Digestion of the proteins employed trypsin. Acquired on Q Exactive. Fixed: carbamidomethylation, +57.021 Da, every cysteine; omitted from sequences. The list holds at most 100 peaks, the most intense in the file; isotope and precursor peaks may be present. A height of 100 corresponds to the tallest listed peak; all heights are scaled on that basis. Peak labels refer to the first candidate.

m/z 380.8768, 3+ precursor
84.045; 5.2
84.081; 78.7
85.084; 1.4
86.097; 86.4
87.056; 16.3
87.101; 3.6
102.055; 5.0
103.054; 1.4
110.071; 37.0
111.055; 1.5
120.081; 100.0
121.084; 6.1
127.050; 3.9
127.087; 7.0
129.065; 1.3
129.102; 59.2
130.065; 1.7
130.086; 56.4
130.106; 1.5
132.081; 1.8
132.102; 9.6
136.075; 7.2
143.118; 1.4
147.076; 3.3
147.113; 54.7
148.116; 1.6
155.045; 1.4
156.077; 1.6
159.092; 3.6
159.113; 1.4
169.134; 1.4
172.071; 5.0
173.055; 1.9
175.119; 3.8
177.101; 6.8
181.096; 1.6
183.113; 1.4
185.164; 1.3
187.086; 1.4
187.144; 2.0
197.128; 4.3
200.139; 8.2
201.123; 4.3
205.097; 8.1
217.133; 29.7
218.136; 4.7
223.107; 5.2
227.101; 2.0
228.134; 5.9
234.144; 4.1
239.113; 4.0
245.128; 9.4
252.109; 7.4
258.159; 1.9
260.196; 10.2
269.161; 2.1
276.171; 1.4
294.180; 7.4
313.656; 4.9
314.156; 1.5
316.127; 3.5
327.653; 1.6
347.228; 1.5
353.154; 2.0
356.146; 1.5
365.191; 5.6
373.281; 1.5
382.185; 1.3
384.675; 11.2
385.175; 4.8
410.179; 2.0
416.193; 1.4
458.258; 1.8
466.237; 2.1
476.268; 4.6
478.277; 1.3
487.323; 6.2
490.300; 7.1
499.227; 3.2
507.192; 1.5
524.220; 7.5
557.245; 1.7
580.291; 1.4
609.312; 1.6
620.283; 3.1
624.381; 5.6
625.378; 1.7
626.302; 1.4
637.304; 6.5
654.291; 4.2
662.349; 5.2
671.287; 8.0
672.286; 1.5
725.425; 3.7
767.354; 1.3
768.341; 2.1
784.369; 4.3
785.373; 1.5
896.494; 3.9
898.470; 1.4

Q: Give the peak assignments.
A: 147.113 -> y1; 260.196 -> y2; 373.281 -> y3; 187.144 -> y3^2+; 487.323 -> y4; 624.381 -> y5; 725.425 -> y6; 896.494 -> y8; 245.128 -> b2; 416.193 -> b4; 327.653 -> b6^2+; 768.341 -> b7; 384.675 -> b7^2+; 129.102 -> y1-H2O; 130.086 -> y1-NH3; 499.227 -> b5-H2O; 217.133 -> a2; 172.071 -> internal GN; 177.101 -> internal FG-CO; 200.139 -> internal NL-CO; 205.097 -> internal FG; 228.134 -> internal NL; 239.113 -> internal TH; 252.109 -> internal HN; 353.154 -> internal NTH; 365.191 -> internal HNL; 410.179 -> internal GNTH; 466.237 -> internal THNL; 478.277 -> internal HNLL; 84.081 -> imm K-NH3; 86.097 -> imm L/I; 87.056 -> imm N; 110.071 -> imm H; 120.081 -> imm F; 85.084 -> imm K-NH3 iso1; 87.101 -> imm L/I iso1; 121.084 -> imm F iso1; 130.106 -> y1-H2O iso1; 148.116 -> y1 iso1; 218.136 -> a2 iso1; 385.175 -> b7^2+ iso1

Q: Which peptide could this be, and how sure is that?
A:
#1 PFGNTHNLLK, confident, 99%